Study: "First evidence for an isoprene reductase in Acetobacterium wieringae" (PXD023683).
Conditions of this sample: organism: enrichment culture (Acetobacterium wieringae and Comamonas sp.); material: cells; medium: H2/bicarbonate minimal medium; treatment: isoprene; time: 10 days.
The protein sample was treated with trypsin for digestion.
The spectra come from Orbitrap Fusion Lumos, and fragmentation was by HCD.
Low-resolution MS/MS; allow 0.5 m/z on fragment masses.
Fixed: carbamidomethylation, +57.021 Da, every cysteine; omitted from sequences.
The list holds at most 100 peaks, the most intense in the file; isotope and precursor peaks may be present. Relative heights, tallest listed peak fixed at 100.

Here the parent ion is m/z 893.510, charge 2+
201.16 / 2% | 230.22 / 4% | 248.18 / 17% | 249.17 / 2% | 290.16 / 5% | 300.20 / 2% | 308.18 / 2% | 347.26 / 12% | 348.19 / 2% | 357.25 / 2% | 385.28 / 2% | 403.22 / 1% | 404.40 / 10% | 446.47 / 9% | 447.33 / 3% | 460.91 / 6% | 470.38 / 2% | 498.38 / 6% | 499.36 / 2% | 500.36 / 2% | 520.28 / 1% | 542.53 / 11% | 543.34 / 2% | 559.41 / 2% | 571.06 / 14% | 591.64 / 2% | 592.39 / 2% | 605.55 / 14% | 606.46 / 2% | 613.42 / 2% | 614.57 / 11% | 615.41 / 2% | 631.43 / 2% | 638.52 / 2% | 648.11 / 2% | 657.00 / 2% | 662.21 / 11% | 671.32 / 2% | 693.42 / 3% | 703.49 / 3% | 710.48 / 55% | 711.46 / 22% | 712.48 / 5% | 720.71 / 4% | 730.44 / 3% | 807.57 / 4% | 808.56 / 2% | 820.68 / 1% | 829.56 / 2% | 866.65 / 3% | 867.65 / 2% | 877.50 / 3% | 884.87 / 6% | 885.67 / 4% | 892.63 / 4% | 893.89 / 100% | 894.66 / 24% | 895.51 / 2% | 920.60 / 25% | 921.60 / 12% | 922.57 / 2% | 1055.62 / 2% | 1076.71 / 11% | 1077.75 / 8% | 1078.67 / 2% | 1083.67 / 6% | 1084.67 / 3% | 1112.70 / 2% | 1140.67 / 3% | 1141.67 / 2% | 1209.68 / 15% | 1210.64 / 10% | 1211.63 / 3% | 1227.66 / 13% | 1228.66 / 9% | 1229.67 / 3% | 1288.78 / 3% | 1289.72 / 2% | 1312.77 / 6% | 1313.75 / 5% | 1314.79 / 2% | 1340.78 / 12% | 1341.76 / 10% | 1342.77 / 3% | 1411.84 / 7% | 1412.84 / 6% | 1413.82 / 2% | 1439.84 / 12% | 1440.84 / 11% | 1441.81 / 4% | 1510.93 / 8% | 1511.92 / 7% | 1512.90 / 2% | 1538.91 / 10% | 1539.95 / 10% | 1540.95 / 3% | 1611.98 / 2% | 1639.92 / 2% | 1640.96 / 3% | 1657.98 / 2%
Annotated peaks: 248.18 (y2 +TK); 347.26 (y3 +V); 446.47 (y4 +V); 559.41 (y5 +I); 703.49 (y7 +GS); 866.65 (y8 +Y); 1076.71 (y10 +PI); 1288.78 (y12 +PD); 385.28 (b3 +REV); 498.38 (b4 +L); 710.48 (b6 +PD); 807.57 (b7 +P); 920.60 (b8 +I); 460.91 (b8^2); 1083.67 (b9 +Y); 1140.67 (b10 +G); 571.06 (b10^2); 1227.66 (b11 +S); 614.57 (b11^2); 1340.78 (b12 +I); 1439.84 (b13 +V); 1538.91 (b14 +V); 1639.92 (b15 +T); 230.22 (y2-H2O); 693.42 (b6-NH3); 1209.68 (b11-H2O); 357.25 (a3); 470.38 (a4); 1055.62 (a9); 1112.70 (a10); 1312.77 (a12); 1411.84 (a13); 1510.93 (a14); 542.53 (b9^2 or y5-NH3); 884.87 (prec-H2O^2); 447.33 (y4 M+1); 499.36 (b4 M+1); 711.46 (b6 M+1); 808.56 (b7 M+1); 921.60 (b8 M+1); 1077.75 (y10 M+1); 1084.67 (b9 M+1); 1141.67 (b10 M+1); 1228.66 (b11 M+1); 1289.72 (y12 M+1); 1341.76 (b12 M+1); 1440.84 (b13 M+1); 1539.95 (b14 M+1); 1640.96 (b15 M+1)
Likeliest peptide: REVLPDPIYGSIVVTK
Assignment confidence: near certain, 99%
Mods: none
Molecular formula: C82H136N20O24
Theoretical neutral mass: 1785.0036 Da
Intensity explained: 59%
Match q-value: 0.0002
Observed mass: 1785.005 Da